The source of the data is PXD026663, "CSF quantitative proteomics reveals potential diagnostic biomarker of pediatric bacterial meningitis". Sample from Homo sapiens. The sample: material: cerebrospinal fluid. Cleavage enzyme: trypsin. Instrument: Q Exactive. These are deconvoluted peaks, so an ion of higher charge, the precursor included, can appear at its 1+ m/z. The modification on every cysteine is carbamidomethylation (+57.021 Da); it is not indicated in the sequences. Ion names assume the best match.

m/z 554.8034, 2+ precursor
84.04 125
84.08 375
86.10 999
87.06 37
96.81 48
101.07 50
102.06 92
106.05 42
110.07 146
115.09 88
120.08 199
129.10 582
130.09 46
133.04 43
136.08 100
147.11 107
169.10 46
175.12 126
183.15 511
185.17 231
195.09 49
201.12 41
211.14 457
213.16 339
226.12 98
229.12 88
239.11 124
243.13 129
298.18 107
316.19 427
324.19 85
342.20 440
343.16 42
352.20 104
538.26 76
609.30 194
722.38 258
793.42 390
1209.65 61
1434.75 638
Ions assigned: 106.05 y1 +S; 316.19 y3 +PL; 239.11 b2 +TH; 352.20 b3 +L; 538.26 b5 +GE; 609.30 b6 +A; 722.38 b7 +L; 793.42 b8 +A; 201.12 y2-18; 298.18 y3-18; 84.04 E-18 immonium; 86.10 L/I immonium; 102.06 E immonium; 110.07 H immonium
Candidate peptides:
1) THLGEALAPLS	99%
PTMs: none | Chemical formula: C49H81N13O16 | Monoisotopic mass: 1107.5924 Da | Precursor error: -0.2 ppm | Explained intensity: 38% | Protein match: Neurosecretory protein VGF (VGF, O15240) | Organism: Homo sapiens | Specificity: one end was not made by the enzyme | Order not fixed by the main ion series: T1-H2, G4-E5, P9-L10